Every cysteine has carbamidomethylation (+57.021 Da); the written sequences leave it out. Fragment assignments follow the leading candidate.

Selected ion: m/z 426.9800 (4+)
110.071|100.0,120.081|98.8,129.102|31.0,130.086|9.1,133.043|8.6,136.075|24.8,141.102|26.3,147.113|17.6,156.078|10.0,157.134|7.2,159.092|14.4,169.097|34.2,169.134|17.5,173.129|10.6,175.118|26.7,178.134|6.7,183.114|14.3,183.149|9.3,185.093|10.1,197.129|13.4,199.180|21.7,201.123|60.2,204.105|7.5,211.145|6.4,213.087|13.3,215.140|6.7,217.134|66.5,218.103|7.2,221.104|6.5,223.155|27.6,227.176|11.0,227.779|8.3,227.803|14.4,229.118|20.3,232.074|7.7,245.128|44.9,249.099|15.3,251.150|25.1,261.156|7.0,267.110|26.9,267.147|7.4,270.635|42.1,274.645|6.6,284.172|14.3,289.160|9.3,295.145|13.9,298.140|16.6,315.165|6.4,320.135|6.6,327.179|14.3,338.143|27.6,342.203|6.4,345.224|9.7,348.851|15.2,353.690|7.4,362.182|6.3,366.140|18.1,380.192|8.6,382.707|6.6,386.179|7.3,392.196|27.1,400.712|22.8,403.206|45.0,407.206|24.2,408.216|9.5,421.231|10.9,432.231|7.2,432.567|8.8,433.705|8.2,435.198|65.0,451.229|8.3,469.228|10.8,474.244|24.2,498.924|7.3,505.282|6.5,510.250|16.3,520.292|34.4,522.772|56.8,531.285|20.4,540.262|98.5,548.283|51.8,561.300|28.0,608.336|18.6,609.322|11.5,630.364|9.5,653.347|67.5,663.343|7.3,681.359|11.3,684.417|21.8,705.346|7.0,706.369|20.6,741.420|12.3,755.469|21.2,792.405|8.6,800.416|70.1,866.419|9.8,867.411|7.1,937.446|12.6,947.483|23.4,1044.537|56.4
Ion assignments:
175.12  y_1 +R
289.16  y_2 +N
403.21  y_3 +N
540.26  y_4 +H
270.64  y_4²⁺
653.35  y_5 +L
327.18  y_5²⁺
800.42  y_6 +F
400.71  y_6²⁺
947.48  y_7 +F
474.24  y_7²⁺
1044.54  y_8 +P
522.77  y_8²⁺
348.85  y_8³⁺
432.23  y_10³⁺ +HI
498.92  y_12³⁺ +AE
211.15  b_2 +LP
548.28  b_5 +AEH
274.65  b_5²⁺
386.18  y_3-NH3
392.20  y_6-NH3²⁺
183.15  a_2
520.29  a_5
141.10  int PA-CO
169.10  int PA
217.13  int PF-CO
223.16  int HI-CO
245.13  int PF
249.10  int EH-H2O
251.15  int HI
267.11  int EH
267.15  int FF-CO
295.15  int FF
298.14  int PAE
320.14  int AEH-H2O
338.14  int AEH
362.18  int EHI-H2O
380.19  int EHI
435.20  int PAEH
451.23  int AEHI
505.28  int IPFF
110.07  immonium H
120.08  immonium F
432.57  y_10³⁺+i
Interpretation: LPAEHIPFFLHNNR (high)
Modified residues: none | Formula: C80H117N23O19 | Precursor error: +0.8 ppm | Matched intensity: 64% | Protein match: EGF domain-specific O-linked N-acetylglucosamine transferase (Eogt, Q8BYW9) | Residues: 42-55 | Organism: Mus musculus

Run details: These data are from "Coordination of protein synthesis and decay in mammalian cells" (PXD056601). The sample under study is from Mus musculus. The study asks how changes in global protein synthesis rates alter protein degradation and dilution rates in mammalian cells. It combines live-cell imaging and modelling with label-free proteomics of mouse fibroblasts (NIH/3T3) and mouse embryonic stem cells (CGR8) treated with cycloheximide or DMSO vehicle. Digestion: trypsin. The spectra come from Orbitrap Exploris 480, and fragmentation was by HCD.